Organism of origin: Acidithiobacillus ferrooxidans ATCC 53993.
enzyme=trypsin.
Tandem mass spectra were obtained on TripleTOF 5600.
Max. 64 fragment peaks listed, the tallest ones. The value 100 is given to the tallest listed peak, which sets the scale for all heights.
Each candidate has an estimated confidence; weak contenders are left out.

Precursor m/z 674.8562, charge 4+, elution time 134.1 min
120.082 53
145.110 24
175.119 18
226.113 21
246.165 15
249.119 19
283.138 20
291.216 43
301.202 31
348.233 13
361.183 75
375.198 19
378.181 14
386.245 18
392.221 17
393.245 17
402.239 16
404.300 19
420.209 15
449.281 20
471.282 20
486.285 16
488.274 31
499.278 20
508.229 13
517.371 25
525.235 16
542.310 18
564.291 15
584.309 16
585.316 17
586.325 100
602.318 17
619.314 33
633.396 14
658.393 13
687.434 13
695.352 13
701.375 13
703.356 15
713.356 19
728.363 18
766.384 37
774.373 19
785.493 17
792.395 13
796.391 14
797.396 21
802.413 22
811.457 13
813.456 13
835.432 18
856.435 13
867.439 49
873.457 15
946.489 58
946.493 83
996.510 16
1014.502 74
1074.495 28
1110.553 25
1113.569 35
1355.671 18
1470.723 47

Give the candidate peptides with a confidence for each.
(itraq4)-TDPK(itraq4)TDPQGQNIVFTFMLAER (99%)

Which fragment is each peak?
120.082	imm. F
145.110	intact tag
175.119	y1
283.138	internal-PQG
361.183	b2
375.198	y3
488.274	y4
525.235	internal-PQGQN
586.325	internal-DPK(itraq4)T
619.314	y5
766.384	y6
813.456	b5-18
867.439	y7
946.493	b6
996.510	y8-18
1014.502	y8
1113.569	y9
1470.723	b11